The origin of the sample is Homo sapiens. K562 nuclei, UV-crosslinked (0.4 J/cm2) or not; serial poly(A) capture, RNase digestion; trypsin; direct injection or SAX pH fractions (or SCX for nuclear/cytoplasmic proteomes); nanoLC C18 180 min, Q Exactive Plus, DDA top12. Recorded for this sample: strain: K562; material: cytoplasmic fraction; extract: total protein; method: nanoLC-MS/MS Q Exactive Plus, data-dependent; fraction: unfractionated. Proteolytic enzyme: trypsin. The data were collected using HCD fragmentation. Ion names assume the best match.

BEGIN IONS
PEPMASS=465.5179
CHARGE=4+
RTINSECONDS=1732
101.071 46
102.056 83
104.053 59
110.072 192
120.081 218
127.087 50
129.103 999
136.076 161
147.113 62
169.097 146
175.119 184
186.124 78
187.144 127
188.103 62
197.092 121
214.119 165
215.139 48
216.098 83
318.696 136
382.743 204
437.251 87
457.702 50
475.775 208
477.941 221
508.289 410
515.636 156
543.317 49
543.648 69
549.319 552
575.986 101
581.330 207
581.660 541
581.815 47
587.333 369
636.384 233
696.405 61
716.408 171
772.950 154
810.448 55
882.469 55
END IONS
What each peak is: 102.06 is E immonium, 136.08 is Y immonium, 175.12 is y1, 186.12 is a2, 187.14 is int(TL-CO), 188.10 is int(NT-CO), 197.09 is b2-NH3, 214.12 is b2, 215.14 is int(TL), 216.10 is int(NT), 318.70 is y5 2+, 382.74 is y6 2+, 437.25 is y3, 475.78 is y8 2+, 477.94 is y12 3+, 508.29 is y4, 515.64 is y13 3+, 549.32 is y14 3+, 581.82 is y10 2+, 587.33 is y15 3+, 636.38 is y5, 716.41 is y12 2+, 772.95 is y13 2+
Assignment: VNTLIRPDGEKKAYVR (0.99)
Molecular formula: C82H139N25O24
Calculated monoisotopic mass: 1858.0425 Da
Precursor mass error: +0.0 ppm
Share of listed intensity explained: 58%
Bond coverage: 11 of 15
Source protein: Large ribosomal subunit protein uL23 (RPL23A, P62750)
Organism: Homo sapiens